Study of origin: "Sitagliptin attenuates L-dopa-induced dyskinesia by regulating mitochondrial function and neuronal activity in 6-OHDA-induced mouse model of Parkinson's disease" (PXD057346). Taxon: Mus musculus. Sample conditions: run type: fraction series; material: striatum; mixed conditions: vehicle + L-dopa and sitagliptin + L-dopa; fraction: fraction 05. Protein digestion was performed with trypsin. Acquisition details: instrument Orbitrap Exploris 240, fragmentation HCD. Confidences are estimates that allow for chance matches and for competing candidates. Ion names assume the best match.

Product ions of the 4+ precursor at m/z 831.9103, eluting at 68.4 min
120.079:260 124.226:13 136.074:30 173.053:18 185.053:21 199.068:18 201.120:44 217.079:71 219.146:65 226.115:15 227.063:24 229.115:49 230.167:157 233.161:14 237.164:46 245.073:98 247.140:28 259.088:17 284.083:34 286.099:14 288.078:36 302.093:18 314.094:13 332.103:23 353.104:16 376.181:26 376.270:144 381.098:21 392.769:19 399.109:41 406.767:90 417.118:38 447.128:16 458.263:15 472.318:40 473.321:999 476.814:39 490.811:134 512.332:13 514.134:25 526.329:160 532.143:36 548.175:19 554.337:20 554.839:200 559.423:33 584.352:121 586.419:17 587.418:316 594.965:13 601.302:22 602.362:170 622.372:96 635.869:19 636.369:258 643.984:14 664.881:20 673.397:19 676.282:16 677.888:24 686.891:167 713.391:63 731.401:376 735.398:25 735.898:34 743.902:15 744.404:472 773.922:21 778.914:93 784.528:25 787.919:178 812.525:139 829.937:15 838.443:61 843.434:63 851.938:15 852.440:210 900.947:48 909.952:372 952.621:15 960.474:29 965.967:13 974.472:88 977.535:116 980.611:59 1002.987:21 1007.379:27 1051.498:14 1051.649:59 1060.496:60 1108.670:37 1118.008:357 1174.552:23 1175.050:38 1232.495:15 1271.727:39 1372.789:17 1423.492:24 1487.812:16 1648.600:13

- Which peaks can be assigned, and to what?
  120.08	immonium F
136.07	immonium Y
173.05	internal GD
199.07	internal TD-18
201.12	internal DL-28
217.08	internal TD
219.15	internal FV-28
226.12	internal PQ
227.06	internal ED-18
229.12	internal DL
230.17	intact tag
237.16	y2(2+)
245.07	internal ED
247.14	internal FV
259.09	internal EE
284.08	internal DEG-18
288.08	internal GDD
302.09	internal DEG
314.09	internal DSE-18
332.10	internal DSE
376.18	internal DLF
376.27	y1
406.77	b3(2+)
417.12	internal DEGD
447.13	internal DSED
473.32	y2
490.81	b5(2+)
526.33	b6(2+)
554.84	b7(2+)
559.42	a1
584.35	y3-18
587.42	b1
602.36	y3
636.37	b8(2+)
677.89	b9-18(2+)
686.89	b9(2+)
713.39	y4-18
731.40	y4
735.40	b10-18(2+)
735.90	b10-17(2+)
744.40	b10(2+)
778.91	b11-18(2+)
784.53	a3
787.92	b11(2+)
812.53	b3
843.43	b12-18(2+)
852.44	b12(2+)
900.95	b13-18(2+)
909.95	b13(2+)
952.62	a5
965.97	b14-17(2+)
974.47	b14(2+)
977.54	y6
980.61	b5
1002.99	b15(2+)
1051.50	b16-18(2+)
1051.65	b6
1060.50	b16(2+)
1108.67	b7
1118.01	b17(2+)
1174.55	b18(2+)
1175.05	b18(2+) isotope
1271.73	b8
1487.81	b10

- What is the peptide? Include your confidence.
  [TMT6plex]-K[TMT6plex]PQPAAGYTDSEDEGDDLFVEEPK[TMT6plex]
Match probability: 0.99

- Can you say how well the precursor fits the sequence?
  The computed m/z is 831.9236; the error is therefore -16.0 ppm.

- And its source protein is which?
  Transport and Golgi organization protein 1 homolog (Mia3, Q8BI84), residues 411 to 434.